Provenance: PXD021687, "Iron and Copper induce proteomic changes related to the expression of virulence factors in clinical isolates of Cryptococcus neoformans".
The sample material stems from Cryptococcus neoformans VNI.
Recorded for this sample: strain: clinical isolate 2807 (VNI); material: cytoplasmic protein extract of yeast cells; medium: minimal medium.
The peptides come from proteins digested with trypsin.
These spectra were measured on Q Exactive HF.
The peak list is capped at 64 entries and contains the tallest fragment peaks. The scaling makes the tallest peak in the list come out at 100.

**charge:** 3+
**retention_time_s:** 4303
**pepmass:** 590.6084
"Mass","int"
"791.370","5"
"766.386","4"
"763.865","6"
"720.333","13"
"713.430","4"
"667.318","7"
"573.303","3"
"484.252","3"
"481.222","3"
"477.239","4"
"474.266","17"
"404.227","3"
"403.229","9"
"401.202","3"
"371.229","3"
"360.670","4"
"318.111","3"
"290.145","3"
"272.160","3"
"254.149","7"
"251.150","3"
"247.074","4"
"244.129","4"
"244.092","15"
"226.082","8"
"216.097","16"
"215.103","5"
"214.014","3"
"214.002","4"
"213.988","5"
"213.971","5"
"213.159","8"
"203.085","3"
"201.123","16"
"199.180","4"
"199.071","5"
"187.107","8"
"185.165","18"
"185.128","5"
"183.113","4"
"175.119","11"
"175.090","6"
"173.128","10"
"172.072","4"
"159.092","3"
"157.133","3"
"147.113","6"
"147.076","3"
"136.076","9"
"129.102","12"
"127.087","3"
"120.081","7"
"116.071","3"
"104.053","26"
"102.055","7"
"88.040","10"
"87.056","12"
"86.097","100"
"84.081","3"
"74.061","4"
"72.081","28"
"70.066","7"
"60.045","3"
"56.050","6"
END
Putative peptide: NETDRYSLAMDAIDR
Estimated probability: 0.99
Modified residues: none
Calculated mass: 1768.8050 Da
Share of listed intensity explained: 65%
Cleavages seen: 7 of 14
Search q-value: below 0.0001
Species: Cryptococcus neoformans
Precursor neutral mass: 1768.803 Da
Residues the ladder does not order: N1-E2, T3-L8, M10-D11
Labelled peaks:
m/z 175.119: y1
m/z 290.145: y2
m/z 403.229: y3
m/z 474.266: y4
m/z 720.333: y6
m/z 360.670: y6++
m/z 791.370: y7
m/z 763.865: y13++
m/z 244.092: b2
m/z 226.082: b2-H2O
m/z 481.222: b8-H2O++
m/z 87.056: a1
m/z 216.097: a2
m/z 157.133: int. LA-CO
m/z 173.128: int. SL-CO
m/z 175.090: int. AM-CO
m/z 183.113: int. SL-H2O
m/z 185.128: int. LA
m/z 201.123: int. SL
m/z 203.085: int. AM
m/z 247.074: int. MD
m/z 254.149: int. SLA-H2O
m/z 272.160: int. SLA
m/z 318.111: int. AMD
m/z 60.045: imm S
m/z 74.061: imm T
m/z 86.097: imm L/I
m/z 88.040: imm D
m/z 102.055: imm E
m/z 104.053: imm M
m/z 136.076: imm Y